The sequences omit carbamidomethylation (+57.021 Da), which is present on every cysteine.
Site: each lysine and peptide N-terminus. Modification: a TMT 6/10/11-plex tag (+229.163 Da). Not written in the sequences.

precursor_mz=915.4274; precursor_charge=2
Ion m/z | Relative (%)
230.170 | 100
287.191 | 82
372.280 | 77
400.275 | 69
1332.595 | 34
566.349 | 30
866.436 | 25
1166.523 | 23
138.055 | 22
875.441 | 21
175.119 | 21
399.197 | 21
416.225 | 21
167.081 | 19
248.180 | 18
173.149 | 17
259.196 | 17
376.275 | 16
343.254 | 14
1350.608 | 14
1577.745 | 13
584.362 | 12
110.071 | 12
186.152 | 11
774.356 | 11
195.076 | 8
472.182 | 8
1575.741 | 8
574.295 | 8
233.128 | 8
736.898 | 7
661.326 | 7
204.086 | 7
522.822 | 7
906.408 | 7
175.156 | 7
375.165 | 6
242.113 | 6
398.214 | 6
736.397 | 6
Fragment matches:
| m/z | ion |
|---|---|
| 175.119 | y1 |
| 230.170 | intact tag |
| 242.113 | internal PGS |
| 259.196 | a1 |
| 287.191 | b1 |
| 372.280 | a2 |
| 375.165 | internal PYN |
| 398.214 | y4-H2O |
| 399.197 | y4-NH3 |
| 400.275 | b2 |
| 416.225 | y4 |
| 566.349 | b4-H3PO4 |
| 574.295 | y6 |
| 661.326 | y7 |
| 774.356 | y8-H2O |
| 866.436 | precursor-H3PO4²⁺ |
| 906.408 | y9 |
| 1166.523 | y11 |
| 1332.595 | y13-H3PO4 |
Peptide: GLPS[Phospho]PYNMSSAPGSR [very high]
Modifications: phosphorylation on S4
Formula: C72[13C]4H122N20[15N]O27PS
Calculated monoisotopic mass: 1828.8382 Da
Mass error: +1.1 ppm
Intensity explained: 69%
Protein match: Desmoplakin (DSP, P15924)
Location: 2812-2826
Organism: Homo sapiens
Observed mass: 1828.840 Da

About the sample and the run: The sample was prepared from Homo sapiens. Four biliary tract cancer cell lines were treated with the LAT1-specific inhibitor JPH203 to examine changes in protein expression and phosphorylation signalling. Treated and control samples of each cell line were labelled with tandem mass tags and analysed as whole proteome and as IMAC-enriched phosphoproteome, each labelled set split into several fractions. Sample details: strain: HuCCT1; material: biliary tract cancer cells; extract: IMAC phosphopeptide enrichment. Cleavage enzyme: trypsin. Acquired on Q Exactive.